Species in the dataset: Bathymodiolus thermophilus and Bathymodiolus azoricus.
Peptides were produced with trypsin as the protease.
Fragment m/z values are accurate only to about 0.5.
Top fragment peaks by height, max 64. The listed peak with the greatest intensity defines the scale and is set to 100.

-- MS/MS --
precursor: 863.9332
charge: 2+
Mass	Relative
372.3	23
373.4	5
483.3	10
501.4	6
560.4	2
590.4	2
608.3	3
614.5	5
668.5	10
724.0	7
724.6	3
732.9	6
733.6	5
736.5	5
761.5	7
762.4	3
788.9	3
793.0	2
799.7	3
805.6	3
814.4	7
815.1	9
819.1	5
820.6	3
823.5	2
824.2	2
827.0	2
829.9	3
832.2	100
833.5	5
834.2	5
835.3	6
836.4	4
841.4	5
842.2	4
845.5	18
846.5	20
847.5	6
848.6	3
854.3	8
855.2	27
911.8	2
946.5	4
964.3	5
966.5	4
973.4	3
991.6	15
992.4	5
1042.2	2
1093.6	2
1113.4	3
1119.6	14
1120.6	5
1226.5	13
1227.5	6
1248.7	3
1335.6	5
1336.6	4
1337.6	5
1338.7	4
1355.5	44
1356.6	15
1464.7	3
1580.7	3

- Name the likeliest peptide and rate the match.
  VYESEKETFLEPQK - 0.99

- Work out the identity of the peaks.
  b(11)+ = 1355.5; precursor-H2O++ = 855.2; y(3)+ = 372.3; y(7)-NH3+ = 845.5; y(8)+ = 991.6; b(11)+ M+1 = 1356.6; y(9)+ = 1119.6; b(10)+ = 1226.5; y(4)-H2O+ = 483.3; y(11)++ = 668.5; y(6)+ = 761.5; y(12)++ = 732.9; y(4)+ = 501.4; b(10)+ M+1 = 1227.5; b(11)-H2O+ = 1337.6; y(5)+ = 614.5; y(11)+ = 1335.6; y(9)+ M+1 = 1120.6; b(6)+ = 736.5; y(3)+ M+1 = 373.4; b(8)+ = 966.5; y(11)+ M+1 = 1336.6; b(9)+ = 1113.4; b(5)+ = 608.3; y(10)+ = 1248.7; y(8)-H2O+ = 973.4; y(6)+ M+1 = 762.4; y(12)+ = 1464.7; b(13)+ = 1580.7; y(9)++ = 560.4; b(5)-H2O+ = 590.4

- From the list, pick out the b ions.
  b5, b6, b8, b9, b10, b11 and b13.

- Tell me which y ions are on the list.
  y3, y4, y5, y6, y8, y9, y10, y11 and y12.

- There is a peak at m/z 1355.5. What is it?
  m/z 1355.5 is b(11)+: the first 11 residues (VYESEKETFLE), charge 1+.